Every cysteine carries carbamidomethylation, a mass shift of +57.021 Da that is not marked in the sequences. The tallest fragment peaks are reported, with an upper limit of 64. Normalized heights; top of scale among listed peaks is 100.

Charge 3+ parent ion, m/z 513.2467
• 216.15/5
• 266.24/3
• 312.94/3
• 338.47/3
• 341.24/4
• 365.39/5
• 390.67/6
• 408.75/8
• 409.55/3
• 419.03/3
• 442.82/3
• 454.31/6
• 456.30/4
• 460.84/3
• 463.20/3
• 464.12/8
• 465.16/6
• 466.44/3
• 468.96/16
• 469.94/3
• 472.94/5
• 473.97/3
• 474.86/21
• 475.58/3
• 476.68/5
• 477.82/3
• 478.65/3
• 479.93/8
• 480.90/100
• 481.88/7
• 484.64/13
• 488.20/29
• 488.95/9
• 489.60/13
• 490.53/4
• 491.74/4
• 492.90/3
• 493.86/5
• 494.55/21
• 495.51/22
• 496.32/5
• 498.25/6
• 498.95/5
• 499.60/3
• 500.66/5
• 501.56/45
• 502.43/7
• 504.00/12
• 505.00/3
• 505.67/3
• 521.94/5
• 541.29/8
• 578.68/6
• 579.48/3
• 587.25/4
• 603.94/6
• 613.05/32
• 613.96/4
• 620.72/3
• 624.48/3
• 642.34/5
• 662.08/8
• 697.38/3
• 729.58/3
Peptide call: SKS(ph)LPESSTSLGHK
Probability: 95%
Next best: -
Formula: C61H105N18O26P | Backbone bonds with an ion: 7 of 13 | Measured neutral mass: 1536.718 Da | Order taken from the database: S3-E6, G12-K14
Fragment ions: 216.15 b2, 341.24 y3, 408.75 y8++, 454.31 y4, 480.90 parent-H3PO4+++, 484.64 y13+++, 493.86 b10-H3PO4++, 541.29 y5, 613.05 y12-H3PO4++, 642.34 y6

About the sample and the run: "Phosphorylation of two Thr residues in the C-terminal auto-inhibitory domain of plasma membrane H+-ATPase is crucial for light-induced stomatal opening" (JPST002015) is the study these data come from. The analysed material came from Arabidopsis thaliana. The digesting enzyme was trypsin. Instrument | LTQ Orbitrap. The fragment scans are low resolution (about ±0.5 m/z).